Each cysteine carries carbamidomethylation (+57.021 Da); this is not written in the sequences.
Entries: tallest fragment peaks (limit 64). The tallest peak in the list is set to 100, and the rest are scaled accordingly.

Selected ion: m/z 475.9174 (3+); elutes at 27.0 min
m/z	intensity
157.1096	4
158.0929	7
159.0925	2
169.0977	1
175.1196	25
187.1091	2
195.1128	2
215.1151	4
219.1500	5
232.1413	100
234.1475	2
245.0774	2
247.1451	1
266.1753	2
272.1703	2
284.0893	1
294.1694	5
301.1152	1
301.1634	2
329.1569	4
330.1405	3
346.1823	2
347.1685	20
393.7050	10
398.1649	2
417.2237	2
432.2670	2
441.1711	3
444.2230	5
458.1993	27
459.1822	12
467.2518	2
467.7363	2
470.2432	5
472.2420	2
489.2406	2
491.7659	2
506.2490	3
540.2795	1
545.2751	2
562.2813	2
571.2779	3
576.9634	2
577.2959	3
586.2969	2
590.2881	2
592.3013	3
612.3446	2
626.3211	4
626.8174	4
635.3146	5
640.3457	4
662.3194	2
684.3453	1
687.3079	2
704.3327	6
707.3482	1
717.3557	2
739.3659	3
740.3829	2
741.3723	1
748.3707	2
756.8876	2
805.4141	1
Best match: RKPEEWRPGDR
How sure: 0.98
Modifications: none
Chemical formula: C61H96N22O18
Calculated mass: 1424.7273 Da
Precursor error: +2.2 ppm
Bond coverage: 6 of 10
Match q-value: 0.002
Identified fragments:
175.1196,y1
347.1685,y3
393.7050,y6(2+)
158.0929,y1-NH3
470.2432,precursor-NH3(3+)
444.2230,y4
635.3146,y10(2+)
640.3457,b5
626.8174,y10-NH3(2+)
626.3211,b10(2+)
157.1096,y1-H2O
329.1569,y3-H2O
571.2779,y9(2+)
330.1405,y3-NH3
159.0925,immonium W
612.3446,a5
491.7659,b7(2+)
247.1451,b4-H2O(2+)

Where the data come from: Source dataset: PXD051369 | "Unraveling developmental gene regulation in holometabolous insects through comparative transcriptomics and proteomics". The biological source of the sample is Bombyx mori. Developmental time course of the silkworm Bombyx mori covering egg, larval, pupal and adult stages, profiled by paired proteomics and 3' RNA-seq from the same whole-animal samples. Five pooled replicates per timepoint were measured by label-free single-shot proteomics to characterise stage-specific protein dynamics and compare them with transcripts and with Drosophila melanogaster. Recorded for this sample: material: whole animal; time: pupa, day 3 post-pupation; stage: pupa. Digestion of the proteins employed trypsin. Note that the data were acquired on Orbitrap Exploris 480 with HCD fragmentation.